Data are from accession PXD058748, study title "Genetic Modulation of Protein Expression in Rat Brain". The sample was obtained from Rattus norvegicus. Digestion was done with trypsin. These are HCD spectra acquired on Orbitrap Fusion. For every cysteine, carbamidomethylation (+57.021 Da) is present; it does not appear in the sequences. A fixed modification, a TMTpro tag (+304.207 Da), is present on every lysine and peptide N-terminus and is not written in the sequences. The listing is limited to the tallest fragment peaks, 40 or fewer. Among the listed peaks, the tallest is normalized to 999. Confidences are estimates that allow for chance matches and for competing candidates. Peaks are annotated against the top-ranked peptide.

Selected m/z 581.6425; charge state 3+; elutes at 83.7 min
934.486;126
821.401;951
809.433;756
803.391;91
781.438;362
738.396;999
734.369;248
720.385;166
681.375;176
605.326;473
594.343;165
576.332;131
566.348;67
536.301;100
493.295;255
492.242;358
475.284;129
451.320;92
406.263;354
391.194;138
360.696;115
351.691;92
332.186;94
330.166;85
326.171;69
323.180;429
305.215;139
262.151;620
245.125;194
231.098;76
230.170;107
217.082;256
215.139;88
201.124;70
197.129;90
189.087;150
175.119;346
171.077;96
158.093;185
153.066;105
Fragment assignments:
y1-NH3: 158.093
int ST-H2O: 171.077
y1: 175.119
int ST: 189.087
int LT-H2O: 197.129
int IS: 201.124
int LT: 215.139
int SE: 217.082
int TE: 231.098
y2-NH3: 245.125
y2: 262.151
whole tag: 305.215
int ISE: 330.166
y3: 391.194
b1: 406.263
b2-H2O: 475.284
y4: 492.242
b2: 493.295
a3: 566.348
b3-H2O: 576.332
b3: 594.343
y5: 605.326
b4: 681.375
b5-H2O: 720.385
y6: 734.369
b5: 738.396
a6: 781.438
y7-H2O: 803.391
b6: 809.433
y7: 821.401
y8: 934.486
Peptide matches:
1) TSTSGAISELTESR (confidence 99%)
Modifications: only the fixed ones; Elemental formula: C65[13C]7H124N18[15N]2O29; Precursor mass error: +2.2 ppm; Explained intensity: 87%; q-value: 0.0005; Protein match: Sperm antigen with calponin homology and coiled-coil domains 1 (Specc1, A0A0G2K5D7); Residues whose order the peaks leave open: none